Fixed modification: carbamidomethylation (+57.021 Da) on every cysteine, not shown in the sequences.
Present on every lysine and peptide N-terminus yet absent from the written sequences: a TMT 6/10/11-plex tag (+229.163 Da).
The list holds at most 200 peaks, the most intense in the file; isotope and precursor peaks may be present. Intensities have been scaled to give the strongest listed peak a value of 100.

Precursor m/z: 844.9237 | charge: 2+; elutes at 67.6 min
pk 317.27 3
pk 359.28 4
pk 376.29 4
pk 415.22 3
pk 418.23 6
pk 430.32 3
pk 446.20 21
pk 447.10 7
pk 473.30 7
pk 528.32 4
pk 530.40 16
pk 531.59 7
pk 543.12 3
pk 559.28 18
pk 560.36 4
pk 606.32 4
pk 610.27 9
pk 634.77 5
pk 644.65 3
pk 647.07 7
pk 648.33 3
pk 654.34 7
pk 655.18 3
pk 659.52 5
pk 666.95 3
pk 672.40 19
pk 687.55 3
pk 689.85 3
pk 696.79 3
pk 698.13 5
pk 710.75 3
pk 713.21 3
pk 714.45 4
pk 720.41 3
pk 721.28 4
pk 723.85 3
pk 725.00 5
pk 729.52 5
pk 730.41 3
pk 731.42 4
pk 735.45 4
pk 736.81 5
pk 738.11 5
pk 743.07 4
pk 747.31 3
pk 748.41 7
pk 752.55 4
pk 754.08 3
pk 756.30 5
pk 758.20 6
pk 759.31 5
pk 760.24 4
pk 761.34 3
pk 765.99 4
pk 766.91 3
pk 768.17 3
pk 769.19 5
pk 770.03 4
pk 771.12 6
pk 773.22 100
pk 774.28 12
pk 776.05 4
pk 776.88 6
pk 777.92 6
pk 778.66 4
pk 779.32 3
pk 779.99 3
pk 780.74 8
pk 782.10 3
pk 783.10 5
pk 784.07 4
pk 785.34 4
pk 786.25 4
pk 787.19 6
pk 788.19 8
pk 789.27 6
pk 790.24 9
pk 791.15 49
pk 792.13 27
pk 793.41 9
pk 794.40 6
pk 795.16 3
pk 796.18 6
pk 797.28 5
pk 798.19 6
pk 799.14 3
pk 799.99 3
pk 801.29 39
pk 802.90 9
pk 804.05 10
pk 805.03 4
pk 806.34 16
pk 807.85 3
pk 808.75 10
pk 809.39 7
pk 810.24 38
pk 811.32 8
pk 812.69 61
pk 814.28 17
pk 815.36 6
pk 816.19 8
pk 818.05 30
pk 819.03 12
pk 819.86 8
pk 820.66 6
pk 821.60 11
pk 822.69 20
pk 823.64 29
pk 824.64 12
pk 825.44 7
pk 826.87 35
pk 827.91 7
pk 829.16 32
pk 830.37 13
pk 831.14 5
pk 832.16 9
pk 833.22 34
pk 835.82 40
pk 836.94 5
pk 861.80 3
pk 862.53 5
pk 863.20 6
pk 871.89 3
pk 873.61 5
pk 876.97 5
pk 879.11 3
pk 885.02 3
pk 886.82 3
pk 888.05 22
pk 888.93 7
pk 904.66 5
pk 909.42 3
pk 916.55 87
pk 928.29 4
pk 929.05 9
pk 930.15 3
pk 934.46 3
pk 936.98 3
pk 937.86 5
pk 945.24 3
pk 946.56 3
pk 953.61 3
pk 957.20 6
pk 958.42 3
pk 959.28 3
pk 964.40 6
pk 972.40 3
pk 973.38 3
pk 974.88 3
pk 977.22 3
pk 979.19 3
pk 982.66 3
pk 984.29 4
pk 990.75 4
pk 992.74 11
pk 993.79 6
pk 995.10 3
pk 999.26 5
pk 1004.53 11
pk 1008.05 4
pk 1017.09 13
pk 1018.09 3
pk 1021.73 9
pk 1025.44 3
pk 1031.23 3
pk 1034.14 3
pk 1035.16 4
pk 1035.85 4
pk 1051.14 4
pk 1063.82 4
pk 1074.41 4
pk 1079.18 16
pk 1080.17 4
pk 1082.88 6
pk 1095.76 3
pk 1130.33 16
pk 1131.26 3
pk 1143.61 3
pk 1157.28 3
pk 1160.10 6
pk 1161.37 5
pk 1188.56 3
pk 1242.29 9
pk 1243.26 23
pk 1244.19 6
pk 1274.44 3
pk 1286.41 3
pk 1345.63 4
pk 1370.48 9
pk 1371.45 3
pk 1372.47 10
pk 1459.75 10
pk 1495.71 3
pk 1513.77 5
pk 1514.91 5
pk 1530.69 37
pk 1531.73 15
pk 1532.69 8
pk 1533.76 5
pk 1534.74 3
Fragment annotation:
  610.27 y5
  773.22 y6 +Y
  888.05 y7 +D
  1017.09 y8 +E
  1130.33 y9 +L
  1243.26 y10 +L
  1372.47 y11 +E
  446.20 b2 +SE
  559.28 b3 +L
  672.40 b4 +L
  801.29 b5 +E
  916.55 b6 +D
  1079.18 b7 +Y
  1242.29 b8 +Y
  1370.48 b9 +Q
  654.34 b4-H2O
  835.82 prec-H2O++
  560.36 b3 iso1
  655.18 b4-H2O iso1
  774.28 y6 iso1
  888.93 y7 iso1
  1018.09 y8 iso1
  1080.17 b7 iso1
  1131.26 y9 iso1
  1244.19 y10 iso1
  1371.45 b9 iso1
Top candidate: SELLEDYYQSGR 0.99
Elemental formula: C71[13C]4H114N17[15N]O26
Mass error: +4.3 ppm
Bonds covered: 9 of 11
Protein's organism: Homo sapiens
Specificity: one end was not made by the enzyme
Order taken from the database: S10-R12

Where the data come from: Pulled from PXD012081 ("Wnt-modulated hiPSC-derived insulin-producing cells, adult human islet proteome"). Species of origin: Homo sapiens. The study tests whether modulating Wnt signalling (WNT3A, WNT4, WNT5A, WNT5B, WNT5A plus WNT5B, or the tankyrase inhibitor G007-LK) helps hiPSC-derived stage 7 insulin-producing cells mature toward adult human islets. Cells from three hiPSC lines at stages S6, S7 day 7, S7 day 14 and Wnt-modulated S7 cells, together with pooled adult human islets, were compared by TMT 11-plex global proteomics. Each LC-MS run is one basic-pH fraction of a multiplexed pool, so each run holds all conditions. Conditions of this sample: run type: fraction series; material: hiPSC-derived pancreatic endocrine cells and adult pancreatic islets (mixed in TMT pool); extract: basic pH reversed-phase peptide fraction. The proteins had been digested by trypsin. Setup: Orbitrap Fusion, CID. Fragment tolerance: 0.5 m/z.